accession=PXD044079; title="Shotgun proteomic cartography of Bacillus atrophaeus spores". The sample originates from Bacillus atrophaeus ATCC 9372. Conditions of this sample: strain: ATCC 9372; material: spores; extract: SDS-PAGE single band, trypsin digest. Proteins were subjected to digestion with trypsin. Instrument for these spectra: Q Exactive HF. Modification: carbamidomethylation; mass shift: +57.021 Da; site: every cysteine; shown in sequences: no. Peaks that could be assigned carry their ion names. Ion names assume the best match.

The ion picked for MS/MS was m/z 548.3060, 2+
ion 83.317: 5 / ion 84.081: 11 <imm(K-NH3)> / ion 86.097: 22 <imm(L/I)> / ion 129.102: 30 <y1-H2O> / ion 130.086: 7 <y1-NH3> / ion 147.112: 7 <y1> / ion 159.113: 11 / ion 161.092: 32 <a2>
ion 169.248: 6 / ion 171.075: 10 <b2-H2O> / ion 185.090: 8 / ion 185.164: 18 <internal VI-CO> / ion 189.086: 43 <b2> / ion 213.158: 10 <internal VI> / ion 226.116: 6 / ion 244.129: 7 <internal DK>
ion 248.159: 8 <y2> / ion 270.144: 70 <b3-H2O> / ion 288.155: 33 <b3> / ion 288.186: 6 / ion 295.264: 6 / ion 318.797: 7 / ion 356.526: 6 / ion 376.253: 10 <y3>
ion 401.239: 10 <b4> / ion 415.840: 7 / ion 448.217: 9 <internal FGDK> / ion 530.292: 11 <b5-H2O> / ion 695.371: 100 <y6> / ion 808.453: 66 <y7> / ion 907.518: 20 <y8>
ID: TSVIFGDKTK
ID confidence: confident, 99%
Molecular formula: C49H82N12O16; Precursor mass error: +0.2 ppm; Protein match: RNA methyltransferase (BATR1942_01625, A0ABM5LU84); Location: 261-270; Observed mass: 1094.597 Da; Residues whose order the peaks leave open: T1-S2, F5-D7